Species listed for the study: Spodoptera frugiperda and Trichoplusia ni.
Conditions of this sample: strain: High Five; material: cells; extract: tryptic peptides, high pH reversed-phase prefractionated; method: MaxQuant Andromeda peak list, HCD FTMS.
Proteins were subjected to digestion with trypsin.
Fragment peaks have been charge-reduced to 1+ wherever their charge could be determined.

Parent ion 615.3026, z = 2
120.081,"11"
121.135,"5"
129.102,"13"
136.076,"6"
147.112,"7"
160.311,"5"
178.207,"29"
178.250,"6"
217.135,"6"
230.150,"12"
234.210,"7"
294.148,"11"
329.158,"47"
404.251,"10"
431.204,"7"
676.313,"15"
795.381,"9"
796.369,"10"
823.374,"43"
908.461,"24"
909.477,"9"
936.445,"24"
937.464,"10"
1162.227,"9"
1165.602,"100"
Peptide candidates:
#1 RGDPSYFIM[Oxidation]K | 99%
Modified residues: oxidation on M9 | Calculated mass: 1228.5910 Da | Intensity explained: 51% | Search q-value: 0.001 | Species: Trichoplusia ni | Observed mass: 1228.591 Da
Assigned peaks:
b3: 329.158
b7: 823.374
b8: 936.445
a8: 908.461
b6: 676.313
y1-H2O: 129.102
y2-CH4SO: 230.150
imm. F: 120.081
y2: 294.148
a7: 795.381
y1: 147.112
imm. Y: 136.076